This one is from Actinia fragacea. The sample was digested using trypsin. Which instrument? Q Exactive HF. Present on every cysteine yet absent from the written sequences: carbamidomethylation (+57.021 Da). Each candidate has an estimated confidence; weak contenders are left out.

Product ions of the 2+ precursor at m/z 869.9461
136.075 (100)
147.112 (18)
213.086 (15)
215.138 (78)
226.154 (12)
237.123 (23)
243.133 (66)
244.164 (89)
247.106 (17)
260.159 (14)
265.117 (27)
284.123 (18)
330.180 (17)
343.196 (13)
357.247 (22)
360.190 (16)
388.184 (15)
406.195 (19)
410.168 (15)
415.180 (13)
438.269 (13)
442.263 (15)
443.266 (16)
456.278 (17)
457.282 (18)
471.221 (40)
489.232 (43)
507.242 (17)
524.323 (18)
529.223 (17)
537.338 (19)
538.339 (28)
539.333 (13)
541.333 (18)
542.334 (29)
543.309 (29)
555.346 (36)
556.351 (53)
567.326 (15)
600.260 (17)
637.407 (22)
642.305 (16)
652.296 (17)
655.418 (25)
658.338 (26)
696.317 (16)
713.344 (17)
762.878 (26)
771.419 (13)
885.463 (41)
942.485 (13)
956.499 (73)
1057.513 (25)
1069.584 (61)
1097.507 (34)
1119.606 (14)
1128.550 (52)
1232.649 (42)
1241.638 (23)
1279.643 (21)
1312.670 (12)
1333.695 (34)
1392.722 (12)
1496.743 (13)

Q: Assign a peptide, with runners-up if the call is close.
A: ELYTYLANIDGEIPK - 0.99

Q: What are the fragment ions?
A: y1 147.112, y2 244.164, y3 357.247, y5 543.309, y6 658.338, y7 771.419, y8 885.463, y9 956.499, y10 1069.584, y11 1232.649, y12 1333.695, y13 1496.743, b2 243.133, b3 406.195, b4 507.242, y2-H2O 226.154, b3-H2O 388.184, b4-H2O 489.232, b5-H2O 652.296, a2 215.138, internal YT-CO 237.123, internal YT-H2O 247.106, internal YT 265.117, internal IDGE 415.180, Imm-Y 136.075
Likely interfering peptide: AGSPDALADYLQEVYK/2 at m/z 870.43, with y7 942.485, y8 1057.513, y9 1128.550, y10 1241.638, y11 1312.670